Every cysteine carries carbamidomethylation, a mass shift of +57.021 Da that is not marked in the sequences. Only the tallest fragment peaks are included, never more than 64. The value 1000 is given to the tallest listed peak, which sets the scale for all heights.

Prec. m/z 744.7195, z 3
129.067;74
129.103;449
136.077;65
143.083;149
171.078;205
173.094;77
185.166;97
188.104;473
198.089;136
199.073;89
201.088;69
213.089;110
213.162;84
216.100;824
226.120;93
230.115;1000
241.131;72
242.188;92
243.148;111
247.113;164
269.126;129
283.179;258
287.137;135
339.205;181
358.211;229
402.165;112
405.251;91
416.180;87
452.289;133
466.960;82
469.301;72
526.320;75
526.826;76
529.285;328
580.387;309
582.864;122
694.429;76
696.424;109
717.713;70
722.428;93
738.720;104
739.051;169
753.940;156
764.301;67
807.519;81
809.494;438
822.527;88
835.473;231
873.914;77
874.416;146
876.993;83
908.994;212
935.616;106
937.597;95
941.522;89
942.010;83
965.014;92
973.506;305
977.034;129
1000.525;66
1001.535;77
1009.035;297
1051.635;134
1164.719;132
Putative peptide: NTAEM(ox)YDNILNKPLQLKPN
Posterior probability: 99%
Backbone bonds with an ion: 12 of 18
Protein match: Serine/threonine-protein kinase Sgk1 (SGK1, O00141)
Residues: 301-319
Protein's organism: Homo sapiens
Observed mass: 2231.137 Da
Order not fixed by the main ion series: N1-T2, N8-I9, P13-L16, P18-N19
Fragment matches:
y2	230.115
y3	358.211
y7	809.494
y7(2+)	405.251
y8	937.597
y8(2+)	469.301
y9	1051.635
y9(2+)	526.320
y10	1164.719
y10(2+)	582.864
y12(2+)	696.424
y13(2+)	753.940
y14(2+)	835.473
y15(2+)	908.994
y16(2+)	973.506
y17(2+)	1009.035
b2	216.100
b3	287.137
b4	416.180
y2-17	213.089
y15-64(2+)	876.993
y17-64(2+)	977.034
y17-17(2+)	1000.525
b2-18	198.089
b2-17	199.073
b3-18	269.126
a2	188.104
prec-18(3+)	738.720
prec-17(3+)	739.051
internal-TA	173.094
internal-AE	201.088
internal-LK	242.188
internal-NK	243.148
internal-PLQ	339.205
internal-PLQL	452.289
internal-PLQLK	580.387
imm. Y	136.077
y9(2+) isotope	526.826

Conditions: The sample under study is from Homo sapiens. Fragmentation type: HCD.